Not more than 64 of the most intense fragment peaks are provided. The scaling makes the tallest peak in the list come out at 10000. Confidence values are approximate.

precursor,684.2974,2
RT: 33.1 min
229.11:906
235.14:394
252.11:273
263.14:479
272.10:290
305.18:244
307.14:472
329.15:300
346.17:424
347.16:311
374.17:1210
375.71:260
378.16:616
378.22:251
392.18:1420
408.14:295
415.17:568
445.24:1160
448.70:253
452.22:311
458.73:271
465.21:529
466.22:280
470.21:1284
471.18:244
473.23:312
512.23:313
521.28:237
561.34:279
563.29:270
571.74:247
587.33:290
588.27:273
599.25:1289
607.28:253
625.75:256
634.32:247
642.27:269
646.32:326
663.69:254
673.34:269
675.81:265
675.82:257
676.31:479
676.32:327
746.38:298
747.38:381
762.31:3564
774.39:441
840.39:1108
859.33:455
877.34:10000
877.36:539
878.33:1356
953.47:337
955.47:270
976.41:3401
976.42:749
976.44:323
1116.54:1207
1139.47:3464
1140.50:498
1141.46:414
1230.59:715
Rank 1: EVYVDYEYC[+57.0215]K - 0.99
Mods: carbamidomethylation on C9
Chemical formula: C62H86N12O21S
Theoretical neutral mass: 1366.5751 Da
Bond coverage: 7 of 9
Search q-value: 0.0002
Source protein: Ion-translocating oxidoreductase complex subunit B (NEF87_002420, A0ABY6HRK4)
Location: 82-91
Measured neutral mass: 1366.580 Da
Residues the ladder does not order: E1-V2, C9-K10
Ions assigned: b2+ (229.11); internal VY-CO (235.14); internal VY (263.14); y2+ (307.14); b3-H2O+ (374.17); internal YVD (378.16); b3+ (392.18); y3+ (470.21); b4-H2O+ (473.23); y4+ (599.25); y5+ (762.31); y6-H2O+ (859.33); y6+ (877.34); y7+ (976.41); y8+ (1139.47)

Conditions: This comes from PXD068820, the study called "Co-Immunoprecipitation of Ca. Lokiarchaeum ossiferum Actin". The analysed material came from Candidatus Lokiarchaeum ossiferum. Sample details: material: formaldehyde-crosslinked cell lysate; treatment: IgG beads (control); extract: immunoprecipitation, on-bead digest. The digest was prepared with trypsin. Spectra were acquired on timsTOF HT.